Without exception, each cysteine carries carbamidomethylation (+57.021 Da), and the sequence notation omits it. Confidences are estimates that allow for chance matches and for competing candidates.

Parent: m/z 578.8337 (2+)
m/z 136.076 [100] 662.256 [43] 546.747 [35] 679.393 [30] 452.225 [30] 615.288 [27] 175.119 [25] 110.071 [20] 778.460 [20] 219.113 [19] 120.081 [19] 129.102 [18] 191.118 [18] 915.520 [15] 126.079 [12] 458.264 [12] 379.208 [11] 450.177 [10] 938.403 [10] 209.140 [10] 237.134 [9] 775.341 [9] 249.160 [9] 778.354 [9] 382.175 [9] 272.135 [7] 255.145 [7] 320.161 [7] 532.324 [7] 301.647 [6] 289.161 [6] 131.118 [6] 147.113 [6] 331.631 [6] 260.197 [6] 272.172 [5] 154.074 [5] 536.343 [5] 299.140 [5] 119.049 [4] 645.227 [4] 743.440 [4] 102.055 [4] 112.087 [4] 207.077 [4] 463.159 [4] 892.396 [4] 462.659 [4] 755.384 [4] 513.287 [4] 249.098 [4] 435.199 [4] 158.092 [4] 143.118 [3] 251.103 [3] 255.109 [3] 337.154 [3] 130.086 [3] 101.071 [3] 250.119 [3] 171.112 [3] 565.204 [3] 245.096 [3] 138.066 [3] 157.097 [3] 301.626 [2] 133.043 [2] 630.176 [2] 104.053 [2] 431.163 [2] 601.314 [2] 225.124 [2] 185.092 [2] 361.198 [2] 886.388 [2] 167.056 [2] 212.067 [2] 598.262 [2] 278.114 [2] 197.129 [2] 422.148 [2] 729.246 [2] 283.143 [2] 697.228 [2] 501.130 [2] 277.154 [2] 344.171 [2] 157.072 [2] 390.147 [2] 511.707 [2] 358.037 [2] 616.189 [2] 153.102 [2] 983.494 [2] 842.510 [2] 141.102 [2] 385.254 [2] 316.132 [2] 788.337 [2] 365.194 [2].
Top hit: LQHVFFIPR
Match probability: 99%
Close rivals: -
PTMs: none; Chemical formula: C57H85N15O11; Calculated mass: 1155.6553 Da; Matched intensity: 25%; Precursor neutral mass: 1155.653 Da; Residues whose order the peaks leave open: L1-Q2
Interpreted peaks:
175.12 → y1
272.17 → y2
385.25 → y3
532.32 → y4
679.39 → y5
778.46 → y6
915.52 → y7
458.26 → y7++
379.21 → b3
158.09 → y1-NH3
255.15 → y2-NH3
225.12 → b2-NH3
361.20 → b3-H2O
755.38 → b6-NH3
365.19 → int(QHV)
101.07 → imm Q
110.07 → imm H
112.09 → imm R-NH3
120.08 → imm F

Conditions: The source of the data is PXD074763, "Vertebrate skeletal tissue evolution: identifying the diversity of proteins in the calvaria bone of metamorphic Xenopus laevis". Taxonomy: Xenopus laevis. Conditions of this sample: material: calvaria bone (frontoparietal); time: stage NF60 (metamorphic tadpole). Peptides were generated by digestion with trypsin. The spectra come from Q Exactive HF-X, and fragmentation was by HCD.